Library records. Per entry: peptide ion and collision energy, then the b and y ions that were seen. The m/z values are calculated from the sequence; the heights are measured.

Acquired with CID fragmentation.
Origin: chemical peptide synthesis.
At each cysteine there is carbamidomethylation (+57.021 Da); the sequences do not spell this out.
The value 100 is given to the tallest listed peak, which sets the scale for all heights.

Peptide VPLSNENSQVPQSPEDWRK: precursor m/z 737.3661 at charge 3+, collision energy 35
[
#1 310.21, 2% b3
#2 397.24, 2% b4
#3 415.71, 12% y6^2+
#4 459.23, 9% y7^2+
#5 489.29, 33% y3
#6 511.29, 5% b5
#7 523.26, 2% y8^2+
#8 571.78, 95% y9^2+
#9 604.32, 7% y4
#10 621.32, 14% y10^2+
#11 640.33, 7% b6
#12 685.35, 2% y11^2+
#13 728.86, 42% y12^2+
#14 754.37, 7% b7
#15 785.88, 12% y13^2+
#16 830.42, 33% y6
#17 841.41, 7% b8
#18 850.41, 9% y14^2+
#19 907.43, 23% y15^2+
#20 917.45, 33% y7
#21 950.94, 100% y16^2+
#22 969.46, 30% b9
#23 1007.48, 81% y17^2+
#24 1032.49, 7% b18^2+
#25 1045.51, 5% y8
#26 1056.01, 33% y18^2+
#27 1068.53, 60% b10
#28 1142.56, 60% y9
]

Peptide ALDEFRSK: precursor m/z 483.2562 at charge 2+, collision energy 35
[
#1 185.13, 17% b2
#2 234.14, 3% y2
#3 300.16, 13% b3
#4 333.68, 9% y5^2+
#5 390.25, 8% y3
#6 391.20, 58% y6^2+
#7 429.20, 4% b4
#8 447.74, 34% y7^2+
#9 537.31, 32% y4
#10 666.36, 36% y5
#11 732.37, 7% b6
#12 781.38, 100% y6
#13 819.40, 5% b7
#14 894.47, 1% y7
]

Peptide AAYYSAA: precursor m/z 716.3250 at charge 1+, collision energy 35
[
#1 248.12, 3% y3
#2 306.14, 4% b3
#3 411.19, 6% y4
#4 469.21, 9% b4
#5 556.24, 20% b5
#6 574.25, 12% y5
#7 627.28, 100% b6
#8 645.29, 7% y6
]

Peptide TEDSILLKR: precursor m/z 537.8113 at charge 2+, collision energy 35
[
#1 175.12, 10% y1
#2 231.10, 21% b2
#3 265.19, 1% y4^2+
#4 303.21, 13% y2
#5 321.74, 2% y5^2+
#6 346.12, 20% b3
#7 365.25, 17% y6^2+
#8 416.30, 28% y3
#9 422.77, 54% y7^2+
#10 433.16, 9% b4
#11 487.29, 13% y8^2+
#12 529.38, 100% y4
#13 546.24, 3% b5
#14 642.47, 20% y5
#15 659.32, 5% b6
#16 729.50, 47% y6
#17 772.41, 6% b7
#18 844.53, 87% y7
#19 900.50, 2% b8
#20 973.57, 2% y8
]

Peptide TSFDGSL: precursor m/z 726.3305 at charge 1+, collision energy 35
[
#1 276.16, 4% y3
#2 336.16, 8% b3
#3 391.18, 19% y4
#4 451.18, 63% b4
#5 508.20, 22% b5
#6 538.25, 80% y5
#7 595.24, 100% b6
#8 625.28, 8% y6
]

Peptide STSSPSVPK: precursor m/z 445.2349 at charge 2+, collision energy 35
[
#1 147.11, 7% y1
#2 189.09, 32% b2
#3 244.17, 45% y2
#4 276.12, 7% b3
#5 343.23, 5% y3
#6 351.20, 11% y7^2+
#7 363.15, 14% b4
#8 401.72, 9% y8^2+
#9 430.27, 14% y4
#10 527.32, 59% y5
#11 614.35, 34% y6
#12 646.30, 30% b7
#13 701.38, 100% y7
#14 743.36, 2% b8
]

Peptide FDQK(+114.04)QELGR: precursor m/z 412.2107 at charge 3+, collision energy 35
[
#1 173.12, 4% y3^2+
#2 175.12, 6% y1
#3 232.14, 61% y2
#4 263.10, 30% b2
#5 301.67, 19% y5^2+
#6 317.15, 45% b4^2+
#7 345.22, 87% y3
#8 381.18, 64% b5^2+
#9 391.16, 30% b3
#10 422.74, 20% y6^2+
#11 445.70, 46% b6^2+
#12 474.27, 100% y4
#13 486.76, 43% y7^2+
#14 502.25, 28% b7^2+
#15 530.76, 5% b8^2+
#16 544.28, 24% y8^2+
#17 602.33, 22% y5
#18 633.30, 16% b4
#19 761.36, 5% b5
#20 890.40, 1% b6
]

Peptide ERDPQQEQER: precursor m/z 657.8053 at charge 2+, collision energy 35
[
#1 286.15, 8% b2
#2 304.16, 5% y2
#3 401.18, 52% b3
#4 432.22, 11% y3
#5 442.20, 3% b7^2+
#6 457.72, 5% y7^2+
#7 498.23, 3% b4
#8 506.23, 3% b8^2+
#9 515.23, 3% y8^2+
#10 561.26, 8% y4
#11 593.28, 60% y9^2+
#12 626.29, 13% b5
#13 689.32, 7% y5
#14 754.35, 7% b6
#15 817.38, 3% y6
#16 883.39, 12% b7
#17 914.43, 100% y7
#18 1011.45, 9% b8
#19 1029.46, 8% y8
#20 1140.49, 9% b9
]